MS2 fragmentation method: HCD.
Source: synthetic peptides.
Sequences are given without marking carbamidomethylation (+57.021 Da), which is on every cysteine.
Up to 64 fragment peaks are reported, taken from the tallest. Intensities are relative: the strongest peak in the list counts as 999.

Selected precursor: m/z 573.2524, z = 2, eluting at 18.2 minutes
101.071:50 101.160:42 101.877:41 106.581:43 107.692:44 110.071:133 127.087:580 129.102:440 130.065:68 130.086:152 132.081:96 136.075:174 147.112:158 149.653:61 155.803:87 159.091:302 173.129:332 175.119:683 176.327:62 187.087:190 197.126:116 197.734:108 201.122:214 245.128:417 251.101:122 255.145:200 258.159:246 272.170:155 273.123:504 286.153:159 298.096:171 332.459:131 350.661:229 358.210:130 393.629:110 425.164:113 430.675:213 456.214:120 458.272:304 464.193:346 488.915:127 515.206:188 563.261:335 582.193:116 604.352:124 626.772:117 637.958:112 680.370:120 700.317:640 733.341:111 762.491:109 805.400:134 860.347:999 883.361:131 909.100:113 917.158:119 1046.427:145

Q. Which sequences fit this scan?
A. VWCHVCER
Confidence: confident, 99%

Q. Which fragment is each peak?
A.
m/z 860.347: y_6
m/z 175.119: y_1
m/z 700.317: y_5
m/z 464.193: y_3
m/z 563.261: y_4
m/z 159.091: immonium W
m/z 258.159: a_2
m/z 350.661: y_5 2+
m/z 430.675: y_6 2+
m/z 515.206: y_7-NH3 2+
m/z 286.153: b_2
m/z 1046.427: y_7
m/z 110.071: immonium H

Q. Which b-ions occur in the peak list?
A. b2.

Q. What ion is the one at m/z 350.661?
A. At m/z 350.661: y_5 2+, corresponding to the last 5 residues (HVCER), charge 2+.